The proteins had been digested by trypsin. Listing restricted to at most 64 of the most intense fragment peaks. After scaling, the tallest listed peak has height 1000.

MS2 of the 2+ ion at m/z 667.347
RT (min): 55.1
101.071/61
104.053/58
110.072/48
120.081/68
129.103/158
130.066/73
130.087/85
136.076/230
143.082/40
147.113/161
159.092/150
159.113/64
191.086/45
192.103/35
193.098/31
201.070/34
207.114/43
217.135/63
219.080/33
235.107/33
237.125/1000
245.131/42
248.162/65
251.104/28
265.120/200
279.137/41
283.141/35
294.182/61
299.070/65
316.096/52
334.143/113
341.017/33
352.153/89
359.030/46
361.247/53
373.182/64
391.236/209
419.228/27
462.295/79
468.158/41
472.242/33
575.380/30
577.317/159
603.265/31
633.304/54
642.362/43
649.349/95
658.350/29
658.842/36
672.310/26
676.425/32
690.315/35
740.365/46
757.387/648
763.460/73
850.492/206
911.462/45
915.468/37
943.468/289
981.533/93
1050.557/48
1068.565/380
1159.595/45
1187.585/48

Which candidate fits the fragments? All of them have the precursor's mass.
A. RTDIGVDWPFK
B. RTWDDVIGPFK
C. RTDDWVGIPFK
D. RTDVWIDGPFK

A. b and y ion matches: 10 for A, 6 for B, 7 for C and 7 for D.

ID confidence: confident
Ion assignments: 120.081 -> imm F | 129.103 -> y1-H2O | 130.087 -> y1-NH3 | 147.113 -> y1 | 159.092 -> imm W | 294.182 -> y2 | 373.182 -> b3 | 391.236 -> y3 | 472.242 -> b8 2+ | 577.317 -> y4 | 642.362 -> b6 | 658.350 -> precursor-H2O 2+ | 658.842 -> precursor-NH3 2+ | 740.365 -> b7-NH3 | 757.387 -> b7 | 915.468 -> a8 | 943.468 -> b8 | 1159.595 -> y10-H2O | 1187.585 -> b10